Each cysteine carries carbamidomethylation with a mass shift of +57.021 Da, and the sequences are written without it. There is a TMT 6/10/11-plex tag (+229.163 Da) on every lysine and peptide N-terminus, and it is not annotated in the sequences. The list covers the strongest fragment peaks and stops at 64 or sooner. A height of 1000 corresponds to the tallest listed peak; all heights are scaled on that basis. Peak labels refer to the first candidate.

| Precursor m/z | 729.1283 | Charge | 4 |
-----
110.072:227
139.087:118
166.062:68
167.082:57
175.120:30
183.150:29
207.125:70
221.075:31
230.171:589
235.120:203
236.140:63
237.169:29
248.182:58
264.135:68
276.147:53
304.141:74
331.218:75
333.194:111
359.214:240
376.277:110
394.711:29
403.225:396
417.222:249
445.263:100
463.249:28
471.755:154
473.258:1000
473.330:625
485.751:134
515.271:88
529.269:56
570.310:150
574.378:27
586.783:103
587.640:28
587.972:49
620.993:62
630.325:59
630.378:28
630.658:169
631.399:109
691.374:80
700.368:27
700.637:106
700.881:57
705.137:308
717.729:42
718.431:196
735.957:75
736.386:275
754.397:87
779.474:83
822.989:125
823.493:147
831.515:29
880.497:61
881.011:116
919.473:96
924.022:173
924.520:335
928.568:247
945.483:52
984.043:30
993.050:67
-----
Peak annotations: y1 +K 376.28; y2 +P 473.33; y2 2+ 237.17; y3 +T 574.38; y4 +G 631.40; y5 +S 718.43; y6 +L 831.52; y7 +P 928.57; y10 2+ +GKQ 735.96; y11 2+ +S 779.47; y12 2+ +S 822.99; b1 +E 359.21; b2 +N 473.26; b3 +P 570.31; b5-H3PO4 736.39; b7-H3PO4 2+ 485.75; b8-H3PO4 2+ 529.27; a1 331.22; a2 445.26; internal PH-CO 207.13; internal PH 235.12; internal SGKQ 630.38; immonium H 110.07; whole tag 230.17; y12 2+ isotope 823.49
Top candidate: ENPPS(+79.97)PHSNSSGKQPLSGTPK 0.80 / ENPPSPHS(+79.97)NSSGKQPLSGTPK 0.10
Positional isomers that this scan does not fully resolve.
Protein match: Swi5-dependent recombination DNA repair protein 1 homolog (Sfr1, Q8BP27) | Location: 111-131 | Observed mass: 2912.484 Da

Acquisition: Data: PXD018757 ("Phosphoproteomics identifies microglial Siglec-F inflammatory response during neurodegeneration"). Sampled organism(s): Mus musculus. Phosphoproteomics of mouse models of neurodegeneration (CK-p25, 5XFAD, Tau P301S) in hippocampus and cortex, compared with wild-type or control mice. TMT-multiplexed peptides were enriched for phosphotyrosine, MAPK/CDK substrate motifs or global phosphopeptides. Experimental condition: method: TMT labelled, phosphopeptide enrichment, LC-MS/MS. Peptides were generated by digestion with trypsin. Fragmentation mode: HCD.